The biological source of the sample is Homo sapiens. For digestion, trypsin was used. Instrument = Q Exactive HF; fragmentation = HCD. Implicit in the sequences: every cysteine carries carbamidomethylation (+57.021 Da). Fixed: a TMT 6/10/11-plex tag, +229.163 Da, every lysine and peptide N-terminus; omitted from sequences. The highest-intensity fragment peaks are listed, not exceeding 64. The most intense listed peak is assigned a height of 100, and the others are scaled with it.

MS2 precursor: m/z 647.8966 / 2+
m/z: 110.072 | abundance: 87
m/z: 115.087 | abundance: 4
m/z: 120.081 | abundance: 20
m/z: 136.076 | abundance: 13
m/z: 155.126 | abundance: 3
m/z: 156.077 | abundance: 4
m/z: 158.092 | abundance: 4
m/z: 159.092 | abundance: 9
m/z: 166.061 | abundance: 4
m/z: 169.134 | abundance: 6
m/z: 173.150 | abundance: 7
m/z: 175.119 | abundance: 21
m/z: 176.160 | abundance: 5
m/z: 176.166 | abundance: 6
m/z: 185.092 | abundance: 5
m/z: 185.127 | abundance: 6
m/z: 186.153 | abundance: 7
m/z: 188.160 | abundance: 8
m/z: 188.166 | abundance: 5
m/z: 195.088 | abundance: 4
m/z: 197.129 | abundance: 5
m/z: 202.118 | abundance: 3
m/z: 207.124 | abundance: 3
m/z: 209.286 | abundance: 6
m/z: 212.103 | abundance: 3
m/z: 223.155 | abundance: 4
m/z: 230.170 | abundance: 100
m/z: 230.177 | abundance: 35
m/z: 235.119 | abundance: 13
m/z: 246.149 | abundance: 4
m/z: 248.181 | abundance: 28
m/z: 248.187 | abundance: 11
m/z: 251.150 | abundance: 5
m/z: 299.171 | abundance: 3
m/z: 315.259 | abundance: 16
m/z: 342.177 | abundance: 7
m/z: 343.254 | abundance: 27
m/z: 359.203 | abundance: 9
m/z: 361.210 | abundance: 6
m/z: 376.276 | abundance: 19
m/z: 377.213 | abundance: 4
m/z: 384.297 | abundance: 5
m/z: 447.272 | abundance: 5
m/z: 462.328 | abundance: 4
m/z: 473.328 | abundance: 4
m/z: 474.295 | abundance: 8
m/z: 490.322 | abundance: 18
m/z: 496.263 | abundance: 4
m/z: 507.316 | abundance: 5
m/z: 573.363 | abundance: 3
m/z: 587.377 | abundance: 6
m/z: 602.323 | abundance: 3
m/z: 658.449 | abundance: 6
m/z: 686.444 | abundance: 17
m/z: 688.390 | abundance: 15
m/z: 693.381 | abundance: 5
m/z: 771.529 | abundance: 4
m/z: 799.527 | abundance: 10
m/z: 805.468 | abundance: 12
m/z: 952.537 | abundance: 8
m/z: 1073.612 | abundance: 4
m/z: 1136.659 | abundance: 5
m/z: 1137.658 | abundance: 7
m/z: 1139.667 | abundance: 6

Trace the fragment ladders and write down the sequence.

The 2+ precursor ion, m/z 647.8966, has neutral mass 1293.779 Da.

The y ions, taken from the C-terminus, build up from water plus a proton (19.018):
y1 175.119: +156.101 = R
y3 359.203: +184.084 = a gap that could be P + S
y4 496.263: +137.060 = H
y ion 805.468: +309.205 = an open gap
y ion 952.537: +147.069 = F
From the last y ion to the intact peptide (MH+): 342.25 = L/I with the terminal +229.16

Starting from a proton (1.007), the b series reads from the N-terminus:
b1 343.254: +342.247 = L/I with the terminal +229.16
b2 490.322: +147.068 = F
b3 587.377: +97.055 = P
b4 686.444: +99.067 = V
b5 799.527: +113.083 = L/I

The steps fix LFPVLH(184.084 Da)R, where a mass stands for residues that they leave open. I and L are not distinguished.

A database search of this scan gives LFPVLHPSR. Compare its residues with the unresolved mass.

184.084 Da is PS, whose residues add up to 184.085.
Its calculated mass is 1293.776 Da, and the precursor gives 1293.779.

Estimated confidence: 99%
Peak identities:
- 110.072: Imm-H
- 120.081: Imm-F
- 158.092: y1-NH3
- 175.119: y1
- 230.170: cleaved tag
- 315.259: a1
- 342.177: y3-NH3
- 343.254: b1
- 359.203: y3
- 447.272: internal-PVLH
- 462.328: a2
- 490.322: b2
- 496.263: y4
- 587.377: b3
- 658.449: a4
- 686.444: b4
- 771.529: a5
- 799.527: b5
- 805.468: y7
- 952.537: y8